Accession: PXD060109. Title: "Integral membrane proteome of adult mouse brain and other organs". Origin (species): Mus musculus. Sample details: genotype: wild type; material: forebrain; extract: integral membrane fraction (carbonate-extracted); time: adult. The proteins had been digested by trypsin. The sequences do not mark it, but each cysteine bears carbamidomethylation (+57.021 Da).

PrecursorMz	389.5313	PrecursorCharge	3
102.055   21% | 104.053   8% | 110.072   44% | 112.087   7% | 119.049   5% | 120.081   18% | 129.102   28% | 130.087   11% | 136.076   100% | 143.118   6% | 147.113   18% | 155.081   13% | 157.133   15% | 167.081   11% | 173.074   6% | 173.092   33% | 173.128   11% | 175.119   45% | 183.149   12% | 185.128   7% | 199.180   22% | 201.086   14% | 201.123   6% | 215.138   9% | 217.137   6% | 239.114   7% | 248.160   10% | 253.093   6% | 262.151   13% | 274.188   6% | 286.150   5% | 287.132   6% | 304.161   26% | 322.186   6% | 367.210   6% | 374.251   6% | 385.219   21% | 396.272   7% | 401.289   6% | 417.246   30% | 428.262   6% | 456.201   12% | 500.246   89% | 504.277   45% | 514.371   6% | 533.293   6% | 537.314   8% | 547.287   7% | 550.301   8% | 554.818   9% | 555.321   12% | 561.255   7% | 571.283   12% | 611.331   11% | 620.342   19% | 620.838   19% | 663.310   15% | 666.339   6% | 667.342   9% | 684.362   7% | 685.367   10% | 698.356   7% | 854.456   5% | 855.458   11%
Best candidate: RLDDYSLER, 99%
Chemical formula: C49H79N15O18; Calculated monoisotopic mass: 1165.5728 Da; Mass error: -0.6 ppm; Bonds covered: 6 of 8; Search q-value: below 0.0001; Protein: Voltage-dependent P/Q-type calcium channel subunit alpha-1A (Cacna1a, P97445); Protein positions: 2086-2094
Assignments: 175.119 is y_1, 304.161 is y_2, 417.246 is y_3, 504.277 is y_4, 667.342 is y_5, 385.219 is b_3, 500.246 is b_4, 663.310 is b_5, 286.150 is y_2-H2O, 287.132 is y_2-NH3, 367.210 is b_3-H2O, 173.128 is internal SL-CO, 201.123 is internal SL, 102.055 is immonium E, 112.087 is immonium R-NH3, 136.076 is immonium Y